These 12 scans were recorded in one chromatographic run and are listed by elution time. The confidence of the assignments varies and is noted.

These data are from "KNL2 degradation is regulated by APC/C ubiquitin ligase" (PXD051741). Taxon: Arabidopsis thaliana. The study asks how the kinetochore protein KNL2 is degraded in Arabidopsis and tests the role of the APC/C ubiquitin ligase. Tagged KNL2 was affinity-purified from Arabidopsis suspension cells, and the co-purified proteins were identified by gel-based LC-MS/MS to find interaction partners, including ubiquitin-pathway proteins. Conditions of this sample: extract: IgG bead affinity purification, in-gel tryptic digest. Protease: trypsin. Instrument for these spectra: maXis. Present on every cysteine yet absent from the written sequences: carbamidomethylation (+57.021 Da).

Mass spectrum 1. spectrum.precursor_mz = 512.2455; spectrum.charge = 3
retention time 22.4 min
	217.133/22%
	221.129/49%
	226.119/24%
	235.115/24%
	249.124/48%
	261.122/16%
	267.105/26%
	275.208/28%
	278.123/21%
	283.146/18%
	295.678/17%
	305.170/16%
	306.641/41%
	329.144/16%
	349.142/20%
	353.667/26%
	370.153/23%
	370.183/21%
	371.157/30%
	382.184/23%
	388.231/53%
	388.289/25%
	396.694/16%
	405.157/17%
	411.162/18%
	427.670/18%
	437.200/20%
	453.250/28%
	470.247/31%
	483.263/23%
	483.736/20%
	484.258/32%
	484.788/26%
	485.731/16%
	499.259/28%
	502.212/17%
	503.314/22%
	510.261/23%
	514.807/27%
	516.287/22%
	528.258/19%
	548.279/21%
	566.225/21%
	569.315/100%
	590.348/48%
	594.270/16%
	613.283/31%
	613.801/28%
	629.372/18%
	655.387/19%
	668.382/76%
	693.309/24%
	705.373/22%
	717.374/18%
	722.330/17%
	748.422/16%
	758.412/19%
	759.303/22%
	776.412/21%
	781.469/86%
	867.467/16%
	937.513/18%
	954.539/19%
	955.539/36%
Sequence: (+26)-AFHETM(ox)ADSDLKK [80%]
Labelled peaks:
  217.13 a2
  275.21 y2
  295.68 y5++
  306.64 b5++
  371.16 b6-H2O++
  382.18 b3
  388.29 y3
  503.31 y4
  590.35 y5
  594.27 b5-H2O
  705.37 y6
  759.30 b6
  776.41 y7

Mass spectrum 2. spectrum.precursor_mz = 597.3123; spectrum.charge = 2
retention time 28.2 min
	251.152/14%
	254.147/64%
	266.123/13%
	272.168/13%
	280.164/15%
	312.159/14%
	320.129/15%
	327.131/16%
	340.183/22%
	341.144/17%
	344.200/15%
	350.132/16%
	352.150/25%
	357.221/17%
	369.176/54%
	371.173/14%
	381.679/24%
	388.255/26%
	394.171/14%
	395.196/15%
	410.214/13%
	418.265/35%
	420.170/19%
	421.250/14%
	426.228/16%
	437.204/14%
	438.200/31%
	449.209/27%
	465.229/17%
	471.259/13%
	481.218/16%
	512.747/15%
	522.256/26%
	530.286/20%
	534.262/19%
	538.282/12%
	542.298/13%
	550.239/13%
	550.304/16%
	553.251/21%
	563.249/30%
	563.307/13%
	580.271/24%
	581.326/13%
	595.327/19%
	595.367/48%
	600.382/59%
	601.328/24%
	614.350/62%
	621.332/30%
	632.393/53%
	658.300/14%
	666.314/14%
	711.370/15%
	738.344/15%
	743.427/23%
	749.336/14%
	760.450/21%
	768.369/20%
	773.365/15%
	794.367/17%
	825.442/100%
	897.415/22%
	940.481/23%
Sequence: (+26)-VQDPNPELQK [30%]
Labelled peaks:
  254.15 b2
  327.13 internal DPN
  341.14 internal QDP
  352.15 b3-NH3
  369.18 b3
  388.26 y3
  438.20 internal PNPE
  563.25 b5-NH3
  580.27 b5
  614.35 y5
  711.37 y6-NH3
  825.44 y7

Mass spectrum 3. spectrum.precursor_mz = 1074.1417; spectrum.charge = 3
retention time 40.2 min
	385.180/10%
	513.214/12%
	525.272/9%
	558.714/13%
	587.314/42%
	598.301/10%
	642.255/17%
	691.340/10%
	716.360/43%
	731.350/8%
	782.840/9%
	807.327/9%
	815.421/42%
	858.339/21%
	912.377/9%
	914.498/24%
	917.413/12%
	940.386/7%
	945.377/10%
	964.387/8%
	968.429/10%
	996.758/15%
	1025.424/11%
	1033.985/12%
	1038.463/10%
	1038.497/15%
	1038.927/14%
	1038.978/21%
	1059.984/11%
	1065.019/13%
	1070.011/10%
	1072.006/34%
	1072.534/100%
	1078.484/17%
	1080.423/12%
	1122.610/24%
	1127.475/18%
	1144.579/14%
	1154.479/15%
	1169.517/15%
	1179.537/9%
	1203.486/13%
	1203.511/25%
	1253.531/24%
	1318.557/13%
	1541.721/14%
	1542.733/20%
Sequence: (+26)-VEEEEESSTVNEGDDKSGETEVVEPSEVR [35%]
Labelled peaks:
  513.21 b4
  587.31 y5
  642.26 b5
  716.36 y6
  815.42 y7
  858.34 b7
  914.50 y8
  945.38 b8
  1038.46 y19++
  1038.93 b19++
  1080.42 b20-H2O++
  1127.48 b10-H2O
  1144.58 y10
  1203.51 b22++

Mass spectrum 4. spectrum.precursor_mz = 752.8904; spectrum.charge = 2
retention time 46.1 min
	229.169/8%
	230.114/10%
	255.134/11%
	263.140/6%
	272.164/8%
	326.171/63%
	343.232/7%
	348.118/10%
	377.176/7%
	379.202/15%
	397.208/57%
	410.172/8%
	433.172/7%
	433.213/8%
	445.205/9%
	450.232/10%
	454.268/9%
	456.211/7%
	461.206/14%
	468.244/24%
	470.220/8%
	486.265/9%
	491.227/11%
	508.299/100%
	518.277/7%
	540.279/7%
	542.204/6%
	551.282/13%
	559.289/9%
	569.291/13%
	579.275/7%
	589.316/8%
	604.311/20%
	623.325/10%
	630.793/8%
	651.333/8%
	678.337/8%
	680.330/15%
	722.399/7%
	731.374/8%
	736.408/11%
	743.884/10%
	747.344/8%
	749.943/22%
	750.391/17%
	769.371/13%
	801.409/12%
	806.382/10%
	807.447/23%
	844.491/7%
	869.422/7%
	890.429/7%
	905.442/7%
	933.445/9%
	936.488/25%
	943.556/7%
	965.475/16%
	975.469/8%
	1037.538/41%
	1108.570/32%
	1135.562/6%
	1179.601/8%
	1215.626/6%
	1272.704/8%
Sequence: (+26)-IDAAATEALDPHVR [90%]
Mods: an acetaldehyde adduct on the N-terminus; Precursor error: -1.3 ppm; Matched intensity: 53%; Bonds covered: 9 of 13; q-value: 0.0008
Labelled peaks:
  255.13 b2
  326.17 b3
  397.21 b4
  450.23 b5-H2O
  468.24 b5
  508.30 y4
  551.28 b6-H2O
  569.29 b6
  623.33 y5
  680.33 b7-H2O
  736.41 y6
  743.88 precursor-H2O++
  769.37 b8
  807.45 y7
  936.49 y8
  1037.54 y9
  1108.57 y10
  1179.60 y11

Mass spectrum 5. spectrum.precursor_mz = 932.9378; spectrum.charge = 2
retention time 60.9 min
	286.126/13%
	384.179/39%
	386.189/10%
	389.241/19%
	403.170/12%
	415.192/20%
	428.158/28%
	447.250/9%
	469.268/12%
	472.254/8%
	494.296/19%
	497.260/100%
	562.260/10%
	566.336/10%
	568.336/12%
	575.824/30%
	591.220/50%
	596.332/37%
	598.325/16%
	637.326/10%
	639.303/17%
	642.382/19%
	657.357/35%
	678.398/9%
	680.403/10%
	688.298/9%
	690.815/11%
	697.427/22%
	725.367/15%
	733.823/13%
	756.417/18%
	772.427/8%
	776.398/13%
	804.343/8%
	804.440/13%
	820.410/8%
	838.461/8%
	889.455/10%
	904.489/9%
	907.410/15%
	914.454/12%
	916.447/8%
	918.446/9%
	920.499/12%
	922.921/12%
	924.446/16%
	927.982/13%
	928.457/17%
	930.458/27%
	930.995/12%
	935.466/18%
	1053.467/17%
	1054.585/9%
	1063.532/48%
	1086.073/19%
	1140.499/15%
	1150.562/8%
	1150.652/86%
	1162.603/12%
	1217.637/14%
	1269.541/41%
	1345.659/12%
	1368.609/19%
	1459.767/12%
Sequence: (+26)-IDELVESGEEVSEFEK [40%]
Labelled peaks:
  384.18 b3
  497.26 b4
  596.33 b5
  725.37 b6
  1053.47 y9
  1140.50 y10
  1269.54 y11
  1368.61 y12

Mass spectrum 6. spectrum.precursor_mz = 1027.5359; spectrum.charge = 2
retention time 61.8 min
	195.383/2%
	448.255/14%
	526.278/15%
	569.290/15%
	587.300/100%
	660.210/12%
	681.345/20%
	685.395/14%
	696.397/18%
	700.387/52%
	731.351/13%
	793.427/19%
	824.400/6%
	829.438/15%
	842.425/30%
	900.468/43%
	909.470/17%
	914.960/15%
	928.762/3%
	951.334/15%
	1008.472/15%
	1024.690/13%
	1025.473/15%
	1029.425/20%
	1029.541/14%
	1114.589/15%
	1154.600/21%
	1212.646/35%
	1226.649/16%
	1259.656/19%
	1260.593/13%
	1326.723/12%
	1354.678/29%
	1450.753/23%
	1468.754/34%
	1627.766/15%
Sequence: LINEN(deam)GSIVNVAEIPDDLK [75%]; else LIN(deam)ENGSIVNVAEIPDDLK [10%]
The fragments leave the site open.
Labelled peaks under the best match:
  569.29 y5-H2O
  587.30 y5
  700.39 y6
  824.40 b8-H2O
  829.44 y7
  842.43 b8
  900.47 y8
  1154.60 b11
  1212.65 y11
  1354.68 b13
  1450.75 b14-NH3

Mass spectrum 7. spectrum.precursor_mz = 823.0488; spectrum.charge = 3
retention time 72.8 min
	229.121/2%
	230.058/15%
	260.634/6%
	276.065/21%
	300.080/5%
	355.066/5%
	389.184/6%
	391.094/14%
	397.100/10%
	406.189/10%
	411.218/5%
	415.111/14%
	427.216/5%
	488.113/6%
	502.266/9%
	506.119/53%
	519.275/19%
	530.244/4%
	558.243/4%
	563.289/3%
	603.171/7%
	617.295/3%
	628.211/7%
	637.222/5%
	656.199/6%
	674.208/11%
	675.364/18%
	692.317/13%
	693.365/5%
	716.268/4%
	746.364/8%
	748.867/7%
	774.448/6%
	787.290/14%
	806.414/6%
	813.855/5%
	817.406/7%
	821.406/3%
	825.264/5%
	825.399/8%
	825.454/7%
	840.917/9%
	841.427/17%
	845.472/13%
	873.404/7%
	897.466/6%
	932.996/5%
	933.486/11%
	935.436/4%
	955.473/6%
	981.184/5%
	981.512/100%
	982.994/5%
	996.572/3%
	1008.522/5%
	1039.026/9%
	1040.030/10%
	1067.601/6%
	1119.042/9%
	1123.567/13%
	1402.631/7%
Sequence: N(deam)DCDPALALLGDYIDKEDSSVR [90%]
Mods: deamidation on N1; Precursor error: +1.0 ppm; Matched intensity: 52%; Bonds covered: 10 of 21; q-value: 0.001; Source protein: 26S proteasome non-ATPase regulatory subunit 2 homolog A (RPN1A, Q9SIV2)
Labelled peaks:
  276.07 internal DC
  391.09 b3
  488.11 b4-H2O
  506.12 b4
  563.29 y5
  603.17 b5
  656.20 b6-H2O
  674.21 b6
  692.32 y6
  746.36 y20+++
  748.87 y13++
  787.29 b7
  840.92 y15++
  841.43 y15++ 13C
  897.47 y16++
  933.00 y17++
  935.44 y8
  981.51 y18++
  1039.03 y19++
  1119.04 y20++

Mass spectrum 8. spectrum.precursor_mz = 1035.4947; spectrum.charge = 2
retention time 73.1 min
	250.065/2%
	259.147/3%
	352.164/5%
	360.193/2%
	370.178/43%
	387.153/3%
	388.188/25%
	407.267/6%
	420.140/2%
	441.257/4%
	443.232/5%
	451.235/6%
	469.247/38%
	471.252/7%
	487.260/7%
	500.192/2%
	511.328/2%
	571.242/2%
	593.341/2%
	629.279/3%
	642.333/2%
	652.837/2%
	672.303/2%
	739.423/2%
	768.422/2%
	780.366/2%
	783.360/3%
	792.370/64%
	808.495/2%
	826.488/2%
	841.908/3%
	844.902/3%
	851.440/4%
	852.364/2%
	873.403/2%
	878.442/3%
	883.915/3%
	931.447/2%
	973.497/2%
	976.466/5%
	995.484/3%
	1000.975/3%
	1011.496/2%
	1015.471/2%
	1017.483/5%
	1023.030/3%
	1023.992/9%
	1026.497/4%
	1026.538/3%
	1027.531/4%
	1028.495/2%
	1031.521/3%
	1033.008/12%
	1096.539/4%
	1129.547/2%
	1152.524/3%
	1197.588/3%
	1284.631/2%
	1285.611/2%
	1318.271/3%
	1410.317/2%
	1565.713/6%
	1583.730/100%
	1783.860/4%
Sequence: (ac)-LMTVPSDSTTGSSGNWLFK [90%]
Mods: acetylation on the N-terminus; Precursor error: -1.3 ppm; Matched intensity: 72%; Bonds covered: 10 of 18; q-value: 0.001; Source protein: 26S proteasome non-ATPase regulatory subunit 2 homolog A (RPN1A, Q9SIV2)
Labelled peaks:
  259.15 a2
  360.19 a3
  370.18 b3-H2O
  387.15 internal PSDS
  388.19 b3
  407.27 y3
  469.25 b4-H2O
  487.26 b4
  593.34 y4
  783.36 y15-H2O++
  792.37 y15++
  841.91 y16++
  851.44 y7
  873.40 b8
  883.92 y17-NH3++
  995.48 y9
  1026.50 precursor-H2O++
  1096.54 y10
  1197.59 y11
  1284.63 y12
  1565.71 y15-H2O
  1583.73 y15
  1783.86 y17

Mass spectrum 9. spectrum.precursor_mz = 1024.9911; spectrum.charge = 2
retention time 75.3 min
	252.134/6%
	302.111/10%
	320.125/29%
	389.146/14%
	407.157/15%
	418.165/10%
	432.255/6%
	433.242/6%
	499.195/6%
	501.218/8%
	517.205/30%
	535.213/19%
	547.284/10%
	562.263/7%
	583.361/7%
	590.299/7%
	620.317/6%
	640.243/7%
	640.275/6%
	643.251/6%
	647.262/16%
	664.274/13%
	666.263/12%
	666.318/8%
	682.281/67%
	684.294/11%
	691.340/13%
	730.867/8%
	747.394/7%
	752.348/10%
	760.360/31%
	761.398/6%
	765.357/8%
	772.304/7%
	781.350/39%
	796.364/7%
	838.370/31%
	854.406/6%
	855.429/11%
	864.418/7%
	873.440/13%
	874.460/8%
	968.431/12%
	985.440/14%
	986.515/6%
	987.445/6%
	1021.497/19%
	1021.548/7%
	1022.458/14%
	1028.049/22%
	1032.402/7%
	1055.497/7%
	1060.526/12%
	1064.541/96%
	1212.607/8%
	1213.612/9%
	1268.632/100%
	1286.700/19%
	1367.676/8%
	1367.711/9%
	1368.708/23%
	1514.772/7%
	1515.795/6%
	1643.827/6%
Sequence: (ac)-NYSQFVGFPIYTWQEK [90%]
Mods: acetylation on the N-terminus; Precursor error: -0.2 ppm; Matched intensity: 54%; Bonds covered: 10 of 15; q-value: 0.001
Labelled peaks:
  302.11 b2-H2O
  320.13 b2
  389.15 b3-H2O
  407.16 b3
  517.21 b4-H2O
  535.21 b4
  590.30 y4
  664.27 b5-H2O
  682.28 b5
  691.34 y5
  781.35 b6
  838.37 b7
  854.41 y6
  985.44 b8
  1064.54 y8
  1268.63 y10
  1367.71 y11
  1514.77 y12

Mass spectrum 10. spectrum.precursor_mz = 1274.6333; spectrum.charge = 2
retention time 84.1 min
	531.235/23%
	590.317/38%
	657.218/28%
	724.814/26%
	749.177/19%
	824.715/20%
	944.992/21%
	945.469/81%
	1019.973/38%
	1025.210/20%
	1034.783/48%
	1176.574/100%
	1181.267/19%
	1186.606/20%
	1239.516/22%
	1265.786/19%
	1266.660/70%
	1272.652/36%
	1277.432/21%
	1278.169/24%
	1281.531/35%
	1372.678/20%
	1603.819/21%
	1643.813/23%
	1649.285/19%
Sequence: no confident match

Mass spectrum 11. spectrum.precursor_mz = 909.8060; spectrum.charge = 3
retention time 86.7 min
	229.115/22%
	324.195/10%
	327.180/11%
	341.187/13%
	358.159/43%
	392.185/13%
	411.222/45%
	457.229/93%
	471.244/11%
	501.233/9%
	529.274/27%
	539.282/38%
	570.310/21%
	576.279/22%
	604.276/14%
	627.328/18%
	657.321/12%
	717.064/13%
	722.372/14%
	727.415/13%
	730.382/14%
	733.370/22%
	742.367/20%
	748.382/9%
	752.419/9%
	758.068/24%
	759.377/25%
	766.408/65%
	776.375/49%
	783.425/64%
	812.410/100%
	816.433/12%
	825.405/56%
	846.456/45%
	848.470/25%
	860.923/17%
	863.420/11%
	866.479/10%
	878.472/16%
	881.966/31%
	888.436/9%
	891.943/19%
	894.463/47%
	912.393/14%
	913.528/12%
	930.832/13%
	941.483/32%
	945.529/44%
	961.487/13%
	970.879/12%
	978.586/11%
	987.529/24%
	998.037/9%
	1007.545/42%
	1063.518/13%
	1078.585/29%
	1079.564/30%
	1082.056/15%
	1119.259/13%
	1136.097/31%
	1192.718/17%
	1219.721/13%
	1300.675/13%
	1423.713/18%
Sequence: DIEVLYLVEPIDEVAIQNLQTYK, carrying a sodium ion in place of a proton (+21.982 Da) at an undetermined site [90%]
Labelled peaks:
  229.12 b2
  358.16 b3
  411.22 y3
  457.23 b4
  539.28 y4
  570.31 b5
  733.37 b6
  766.41 y6
  846.46 b7
  891.94 y15++
  894.46 y7
  941.48 y16++
  945.53 b8
  998.04 y17++
  1007.55 y8
  1078.59 y9
  1079.56 y18++
  1136.10 y19++

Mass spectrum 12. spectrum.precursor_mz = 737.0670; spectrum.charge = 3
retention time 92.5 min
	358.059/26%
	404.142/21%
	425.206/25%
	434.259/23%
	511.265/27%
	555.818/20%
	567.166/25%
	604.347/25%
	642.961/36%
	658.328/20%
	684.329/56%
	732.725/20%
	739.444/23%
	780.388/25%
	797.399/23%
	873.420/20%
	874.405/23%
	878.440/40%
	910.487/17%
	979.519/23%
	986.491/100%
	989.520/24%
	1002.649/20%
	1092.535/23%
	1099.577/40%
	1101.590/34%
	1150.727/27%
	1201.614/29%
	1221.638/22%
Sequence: QAEINQLLSLIINTFYSNK [90%]
Mods: none; Precursor error: +0.1 ppm; Matched intensity: 39%; Bonds covered: 6 of 18; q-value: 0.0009
Labelled peaks:
  425.21 b4-NH3
  658.33 y5
  684.33 b6
  780.39 b7-NH3
  873.42 y7
  910.49 b8
  979.52 b9-H2O
  986.49 y8
  1099.58 y9